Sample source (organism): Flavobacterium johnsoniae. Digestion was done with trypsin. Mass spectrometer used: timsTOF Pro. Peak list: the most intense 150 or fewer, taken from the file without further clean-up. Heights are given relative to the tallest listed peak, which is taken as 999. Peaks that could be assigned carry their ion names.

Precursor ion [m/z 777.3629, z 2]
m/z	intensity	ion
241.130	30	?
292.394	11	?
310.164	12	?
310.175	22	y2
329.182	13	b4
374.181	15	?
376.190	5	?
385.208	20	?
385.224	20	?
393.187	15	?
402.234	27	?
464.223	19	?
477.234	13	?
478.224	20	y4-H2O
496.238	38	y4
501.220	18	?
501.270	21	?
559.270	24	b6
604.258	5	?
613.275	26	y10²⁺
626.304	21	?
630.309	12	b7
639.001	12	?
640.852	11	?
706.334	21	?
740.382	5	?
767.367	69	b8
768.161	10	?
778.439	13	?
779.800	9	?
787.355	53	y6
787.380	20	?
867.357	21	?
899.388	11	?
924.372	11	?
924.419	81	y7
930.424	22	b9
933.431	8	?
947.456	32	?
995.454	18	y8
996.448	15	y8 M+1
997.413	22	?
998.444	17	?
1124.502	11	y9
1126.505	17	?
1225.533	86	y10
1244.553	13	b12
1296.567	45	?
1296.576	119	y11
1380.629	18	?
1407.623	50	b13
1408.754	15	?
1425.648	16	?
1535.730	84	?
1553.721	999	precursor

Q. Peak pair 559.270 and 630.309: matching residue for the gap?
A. The difference is 71.039, which corresponds to alanine (A), residue mass 71.037.

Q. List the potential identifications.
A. GSIATEAHYQDAYK (confidence 0.99)